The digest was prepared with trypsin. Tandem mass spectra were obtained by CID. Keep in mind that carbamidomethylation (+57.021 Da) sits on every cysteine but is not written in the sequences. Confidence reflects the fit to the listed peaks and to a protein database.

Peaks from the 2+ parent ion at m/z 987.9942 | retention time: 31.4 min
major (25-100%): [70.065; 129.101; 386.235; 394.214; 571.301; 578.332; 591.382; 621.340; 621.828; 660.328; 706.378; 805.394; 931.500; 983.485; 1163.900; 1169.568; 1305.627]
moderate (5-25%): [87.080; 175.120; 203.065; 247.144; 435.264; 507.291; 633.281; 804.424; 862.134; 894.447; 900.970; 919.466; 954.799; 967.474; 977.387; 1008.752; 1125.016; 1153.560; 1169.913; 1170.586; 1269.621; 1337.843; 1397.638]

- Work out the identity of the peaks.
  175.120: y1 +R
435.264: y3 +LF
804.424: y7
919.466: y8 +D
1397.638: y11 +EWY
247.144: b2 +FV
394.214: b3 +F
507.291: b4 +I
578.332: b5 +A
70.065: imm. P

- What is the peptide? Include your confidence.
  FVFIAEWYDPNASLFR
Posterior probability: 0.90

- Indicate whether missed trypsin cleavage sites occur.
  No site was missed.

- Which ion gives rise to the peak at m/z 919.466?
  The signal at m/z 919.466 corresponds to y8, namely the last 8 residues (DPNASLFR), charge 1+.

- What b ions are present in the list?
  b2, b3, b4 and b5.